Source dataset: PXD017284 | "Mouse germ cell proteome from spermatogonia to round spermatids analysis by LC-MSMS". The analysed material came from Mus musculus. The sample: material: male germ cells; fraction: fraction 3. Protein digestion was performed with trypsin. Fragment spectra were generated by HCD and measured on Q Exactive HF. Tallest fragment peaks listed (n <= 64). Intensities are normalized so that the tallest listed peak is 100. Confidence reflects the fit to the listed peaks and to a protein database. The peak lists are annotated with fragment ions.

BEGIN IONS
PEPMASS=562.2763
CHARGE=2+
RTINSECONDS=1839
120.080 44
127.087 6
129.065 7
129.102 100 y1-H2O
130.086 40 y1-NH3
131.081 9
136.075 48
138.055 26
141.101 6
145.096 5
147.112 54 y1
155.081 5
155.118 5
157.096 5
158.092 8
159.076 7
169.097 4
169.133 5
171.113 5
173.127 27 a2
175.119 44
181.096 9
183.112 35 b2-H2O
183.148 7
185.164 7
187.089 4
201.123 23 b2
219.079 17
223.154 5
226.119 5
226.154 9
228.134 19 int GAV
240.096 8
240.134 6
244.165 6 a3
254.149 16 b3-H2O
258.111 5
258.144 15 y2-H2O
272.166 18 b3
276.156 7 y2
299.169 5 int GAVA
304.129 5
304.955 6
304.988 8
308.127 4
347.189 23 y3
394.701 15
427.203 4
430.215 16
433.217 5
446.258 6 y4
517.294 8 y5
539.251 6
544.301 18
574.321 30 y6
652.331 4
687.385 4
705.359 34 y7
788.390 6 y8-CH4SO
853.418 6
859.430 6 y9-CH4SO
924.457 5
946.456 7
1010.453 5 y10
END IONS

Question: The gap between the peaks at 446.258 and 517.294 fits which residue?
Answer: A residue mass of 71.037, that of alanine (A), matches the observed gap of 71.036.

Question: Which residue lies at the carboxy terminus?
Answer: Lysine, K.

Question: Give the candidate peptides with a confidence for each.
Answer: LSAM(+15.99)MGAVAEK, secure, 98%

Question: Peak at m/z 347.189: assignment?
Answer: That peak, m/z 347.189, is y3: the last 3 residues (AEK), charge 1+.

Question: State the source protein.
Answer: mRNA m(6)A methyltransferase (Mettl3, A0A0R4J041), residues 153 to 163.

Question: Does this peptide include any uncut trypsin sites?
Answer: No site was missed.